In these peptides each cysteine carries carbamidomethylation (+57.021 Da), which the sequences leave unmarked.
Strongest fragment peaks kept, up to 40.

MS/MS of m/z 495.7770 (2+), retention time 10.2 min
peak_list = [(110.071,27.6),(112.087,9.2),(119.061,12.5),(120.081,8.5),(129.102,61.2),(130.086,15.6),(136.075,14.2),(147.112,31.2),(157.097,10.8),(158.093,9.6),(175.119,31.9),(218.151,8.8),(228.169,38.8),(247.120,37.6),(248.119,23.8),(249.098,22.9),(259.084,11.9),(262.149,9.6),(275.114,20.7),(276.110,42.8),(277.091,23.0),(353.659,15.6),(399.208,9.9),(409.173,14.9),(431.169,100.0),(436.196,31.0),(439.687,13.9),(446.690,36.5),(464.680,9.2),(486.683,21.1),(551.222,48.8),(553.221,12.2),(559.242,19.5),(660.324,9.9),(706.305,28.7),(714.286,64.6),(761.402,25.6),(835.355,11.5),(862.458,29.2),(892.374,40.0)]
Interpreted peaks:
mz,ion
147.112,y1 +K
218.151,y2 +A
761.402,y7
862.458,y8 +T
660.324,b6
129.102,y1-H2O
130.086,y1-NH3
Likeliest peptide: KTSEVDLAK, probability 0.90
Mods: none
Molecular formula: C42H75N11O16
Theoretical neutral mass: 989.5393 Da
Error: +0.1 ppm
Explained intensity: 18%
Bond coverage: 5 of 8
Source protein: Programmed cell death 6-interacting protein (PDCD6IP, A0A3Q2HWB5)
Position in protein: 11-19
Protein's organism: Equus caballus
Precursor neutral mass: 989.539 Da
Residues whose order the peaks leave open: S3-D6

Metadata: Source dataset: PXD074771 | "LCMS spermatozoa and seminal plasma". The sample under study is from Equus caballus. The sample: material: seminal plasma. Proteolysis was carried out with trypsin. Mass spectrometer Q Exactive HF, fragmentation HCD.